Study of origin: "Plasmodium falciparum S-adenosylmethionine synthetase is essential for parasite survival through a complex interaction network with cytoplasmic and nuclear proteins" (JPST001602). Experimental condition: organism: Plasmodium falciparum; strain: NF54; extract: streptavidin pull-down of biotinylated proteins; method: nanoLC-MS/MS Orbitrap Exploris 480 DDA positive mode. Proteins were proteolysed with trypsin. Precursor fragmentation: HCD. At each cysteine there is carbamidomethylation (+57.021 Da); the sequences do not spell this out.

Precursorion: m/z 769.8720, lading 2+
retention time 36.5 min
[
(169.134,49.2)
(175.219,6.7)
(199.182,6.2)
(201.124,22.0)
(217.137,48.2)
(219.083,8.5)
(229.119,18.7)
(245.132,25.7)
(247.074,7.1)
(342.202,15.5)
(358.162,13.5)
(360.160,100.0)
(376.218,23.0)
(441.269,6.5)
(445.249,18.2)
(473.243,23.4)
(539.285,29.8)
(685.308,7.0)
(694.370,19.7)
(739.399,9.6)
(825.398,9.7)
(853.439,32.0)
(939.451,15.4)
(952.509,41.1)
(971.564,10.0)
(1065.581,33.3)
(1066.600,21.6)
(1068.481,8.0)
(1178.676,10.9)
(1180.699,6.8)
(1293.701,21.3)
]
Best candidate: IDELENMPQFFR (very strong, 99%)
PTMs: none
Chemical formula: C69H103N17O21S
Precursor mass error: +3.9 ppm
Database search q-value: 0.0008
Observed mass: 1537.729 Da
Order taken from the database: I1-D2, P8-R12
Fragment matches:
* 201.124 = a2
* 694.370 = y5
* 229.119 = b2
* 939.451 = y7
* 358.162 = b3
* 825.398 = y6
* 1068.481 = y8
Probable co-eluting peptide: LMDIIVNSLYTQK (2+), giving b2 245.132, b3 360.160, y3 376.218, b4 473.243, y4 539.285, y6 739.399, y7 853.439, y8 952.509, y10 1178.676, y11 1293.701